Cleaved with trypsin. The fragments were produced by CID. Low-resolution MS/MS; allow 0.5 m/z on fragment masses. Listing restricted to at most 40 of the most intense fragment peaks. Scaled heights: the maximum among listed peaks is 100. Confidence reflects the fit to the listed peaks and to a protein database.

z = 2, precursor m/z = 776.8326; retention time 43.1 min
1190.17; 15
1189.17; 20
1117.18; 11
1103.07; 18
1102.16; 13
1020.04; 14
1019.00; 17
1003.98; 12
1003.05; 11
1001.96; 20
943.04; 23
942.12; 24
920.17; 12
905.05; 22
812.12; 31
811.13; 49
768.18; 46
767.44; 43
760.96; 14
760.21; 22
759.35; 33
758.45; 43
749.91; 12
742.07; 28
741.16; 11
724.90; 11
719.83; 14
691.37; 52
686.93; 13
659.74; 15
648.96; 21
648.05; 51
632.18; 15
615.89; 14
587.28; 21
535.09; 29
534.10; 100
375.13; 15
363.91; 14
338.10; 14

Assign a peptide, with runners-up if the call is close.
YAESC[Carbamidomethyl]MYNPVYR
Match confidence: confident, 99%

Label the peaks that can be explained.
{"338.10": "y2", "363.91": "b3", "534.10": "y4", "535.09": "y4 13C", "648.05": "y5", "648.96": "y5 13C", "659.74": "y10++", "742.07": "b6", "767.44": "prec-H2O++", "811.13": "y6", "812.12": "y6 13C", "905.05": "b7", "942.12": "y7", "1001.96": "b8-NH3", "1003.05": "b8-NH3 13C", "1019.00": "b8", "1020.04": "b8 13C", "1102.16": "y8", "1189.17": "y9", "1190.17": "y9 13C"}

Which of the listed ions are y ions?
y2, y4, y5, y6, y7, y8, y9 and y10.